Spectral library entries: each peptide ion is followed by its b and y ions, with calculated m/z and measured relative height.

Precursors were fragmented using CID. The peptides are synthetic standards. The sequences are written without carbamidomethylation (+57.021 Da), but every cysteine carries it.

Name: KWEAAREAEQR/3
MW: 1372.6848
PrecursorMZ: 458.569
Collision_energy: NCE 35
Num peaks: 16
175.119 2 y1
303.178 35 y2
315.182 2 b2
316.654 1 y5++
430.223 3 y7++
432.220 2 y3
436.225 1 b7++
444.224 2 b3
465.741 22 y8++
471.743 1 b8++
503.257 3 y4
530.263 87 y9++
536.265 32 b9++
600.294 2 b10++
623.302 100 y10++
632.300 3 y5

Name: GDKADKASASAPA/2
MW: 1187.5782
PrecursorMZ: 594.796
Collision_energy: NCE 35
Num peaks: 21
187.108 29 y2
258.145 3 y3
372.188 4 b4
416.214 2 y5
466.228 2 b10++
487.215 5 b5
501.746 10 b11++
503.246 2 y6
508.772 16 y11++
550.273 9 b12++
566.286 1 y12++
574.283 4 y7
615.310 4 b6
686.347 5 b7
702.378 5 y8
773.379 4 b8
817.405 7 y9
844.416 7 b9
888.442 8 y10
931.448 8 b10
1002.485 100 b11

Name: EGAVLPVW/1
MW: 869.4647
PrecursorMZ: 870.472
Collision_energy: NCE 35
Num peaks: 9
304.166 2 y2
357.177 3 b4
401.218 100 y3
470.261 18 b5
514.302 19 y4
567.314 4 b6
613.371 2 y5
666.382 46 b7
684.408 3 y6

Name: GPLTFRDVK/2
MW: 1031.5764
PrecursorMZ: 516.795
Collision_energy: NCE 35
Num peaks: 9
246.181 39 y2
369.213 2 b4
439.758 2 y7++
488.285 2 y8++
664.378 5 y5
765.425 8 y6
787.410 100 b7
878.509 2 y7
886.478 12 b8

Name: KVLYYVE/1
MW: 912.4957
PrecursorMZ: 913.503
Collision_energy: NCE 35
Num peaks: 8
341.255 3 b3
410.192 2 y3
504.318 14 b4
573.255 4 y4
667.381 44 b5
686.340 4 y5
766.450 100 b6
785.408 2 y6

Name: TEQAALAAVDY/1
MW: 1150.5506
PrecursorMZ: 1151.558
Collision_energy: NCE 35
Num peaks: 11
396.177 1 y3
501.230 2 b5
614.314 8 b6
651.335 2 y6
685.352 17 b7
722.372 2 y7
756.389 44 b8
793.409 2 y8
855.457 100 b9
921.468 2 y9
970.484 26 b10

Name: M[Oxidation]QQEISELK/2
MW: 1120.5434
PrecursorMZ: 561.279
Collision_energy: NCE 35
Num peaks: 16
260.197 39 y2
276.101 31 b2
295.181 17 y5++
389.239 12 y3
404.160 17 b3
423.732 5 y7++
476.271 94 y4
533.202 30 b4
589.356 39 y5
646.286 34 b5
718.398 67 y6
733.319 6 b6
846.457 100 y7
862.361 23 b7
974.515 11 y8
975.445 22 b8

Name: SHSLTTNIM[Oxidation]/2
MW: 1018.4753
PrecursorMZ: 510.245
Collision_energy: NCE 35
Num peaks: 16
166.053 33 y1
225.098 3 b2
279.137 25 y2
371.180 2 b7++
393.180 14 y3
425.214 9 b4
427.722 6 b8++
466.729 4 y8++
494.228 20 y4
526.262 11 b5
595.276 9 y5
627.310 8 b6
708.360 2 y6
741.353 27 b7
795.392 2 y7
854.437 100 b8

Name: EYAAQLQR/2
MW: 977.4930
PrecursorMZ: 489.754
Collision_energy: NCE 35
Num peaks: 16
175.119 32 y1
272.664 2 y4++
293.113 12 b2
303.178 57 y2
308.182 4 y5++
343.701 18 y6++
364.150 6 b3
416.262 100 y3
425.233 2 y7++
435.187 6 b4
544.320 81 y4
563.246 4 b5
615.357 36 y5
676.330 4 b6
686.394 25 y6
804.389 5 b7

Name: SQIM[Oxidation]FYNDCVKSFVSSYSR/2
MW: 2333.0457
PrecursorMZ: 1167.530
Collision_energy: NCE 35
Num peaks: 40
329.182 1 b3
425.214 2 y3
476.217 3 b4
512.246 16 y4
530.775 3 y9++
580.309 2 y10++
599.278 43 y5
623.286 11 b5
698.347 21 y6
717.838 1 y12++
774.859 5 y13++
786.349 10 b6
818.860 4 b13++
845.415 36 y7
856.391 8 y14++
868.395 4 b14++
900.392 4 b7
911.911 2 b15++
929.925 13 y15++
932.447 100 y8
955.427 2 b16++
1003.443 41 y16++
1015.419 24 b8
1036.958 7 b17++
1060.542 99 y9
1080.474 3 b18++
1124.014 74 y18++
1159.611 22 y10
1175.450 3 b9
1274.518 14 b10
1319.641 76 y11
1402.613 9 b11
1434.668 32 y12
1489.645 10 b12
1548.711 50 y13
1636.713 8 b13
1711.774 29 y14
1735.782 14 b14
1822.814 2 b15
1858.843 21 y15

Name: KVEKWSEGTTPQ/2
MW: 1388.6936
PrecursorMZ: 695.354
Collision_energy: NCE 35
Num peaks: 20
244.129 53 y2
345.177 10 y3
357.213 4 b3
485.308 9 b4
503.246 3 y5
573.793 3 b10++
622.320 9 b11++
631.307 3 y11++
632.289 4 y6
671.388 11 b5
719.321 6 y7
758.420 5 b6
887.462 17 b7
905.400 7 y8
944.484 3 b8
1033.495 6 y9
1045.531 17 b9
1146.579 100 b10
1162.537 8 y10
1261.606 8 y11

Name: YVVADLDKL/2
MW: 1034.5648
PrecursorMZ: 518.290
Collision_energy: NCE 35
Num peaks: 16
260.197 2 y2
263.139 40 b2
362.207 11 b3
375.224 3 y3
387.224 4 y7++
433.245 5 b4
452.742 6 b8++
488.308 4 y4
548.271 4 b5
603.335 12 y5
661.356 3 b6
674.372 32 y6
773.440 100 y7
776.383 6 b7
872.509 2 y8
904.477 13 b8

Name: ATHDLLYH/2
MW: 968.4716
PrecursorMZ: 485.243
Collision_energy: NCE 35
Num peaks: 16
156.077 10 y1
173.092 2 b2
310.151 5 b3
319.140 6 y2
330.671 2 y5++
399.201 100 y6++
407.708 7 b7++
425.178 6 b4
432.224 6 y3
449.725 17 y7++
538.262 5 b5
545.308 6 y4
651.346 7 b6
660.335 14 y5
797.394 9 y6
814.409 12 b7